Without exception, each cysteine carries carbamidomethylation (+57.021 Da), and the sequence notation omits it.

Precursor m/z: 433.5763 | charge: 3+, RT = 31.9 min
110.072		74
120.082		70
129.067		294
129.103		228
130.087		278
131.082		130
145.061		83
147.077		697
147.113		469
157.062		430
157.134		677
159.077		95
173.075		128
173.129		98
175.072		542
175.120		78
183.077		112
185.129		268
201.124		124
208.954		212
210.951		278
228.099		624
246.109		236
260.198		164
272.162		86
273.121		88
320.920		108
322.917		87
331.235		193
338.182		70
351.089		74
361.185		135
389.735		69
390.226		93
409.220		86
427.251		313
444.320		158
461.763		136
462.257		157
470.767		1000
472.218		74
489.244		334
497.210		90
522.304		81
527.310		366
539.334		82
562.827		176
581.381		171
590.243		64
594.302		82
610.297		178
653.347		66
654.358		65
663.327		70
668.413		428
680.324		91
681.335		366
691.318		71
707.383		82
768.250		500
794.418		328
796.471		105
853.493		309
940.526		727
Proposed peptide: SSALSGQSHLAIK (prob. 99%)
Modified residues: none | Formula: C55H95N17O19 | Theoretical neutral mass: 1297.6990 Da | Precursor mass error: +6.2 ppm | Cleavages seen: 11 of 12 | Organism: Homo sapiens | Residues whose order the peaks leave open: none
Peak labels:
y9++ 470.767
y9 940.526
a2 147.077
internal AL-CO 157.134
b3-H2O 228.099
b2 175.072
y1 147.113
b2-H2O 157.062
y6 668.413
y10++ 527.310
y8++ 427.251
y8 853.493
y1-NH3 130.087
internal AL 185.129
b3 246.109
y1-H2O 129.103
y3 331.235
y11++ 562.827
y5 581.381
y2 260.198
y4 444.320
y9-NH3++ 462.257
y9-H2O++ 461.763
internal SA-CO 131.082
internal LS 201.124
y7 796.471
internal LS-CO 173.129
internal SA 159.077
y7-NH3++ 390.226
internal SGQ 273.121
internal SAL 272.162
internal SHLA 409.220
internal SG 145.061
imm H 110.072
internal SHL 338.182
y7-H2O++ 389.735

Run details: In terms of species, the sample is from Homo sapiens. For these spectra the fragmentation method was HCD.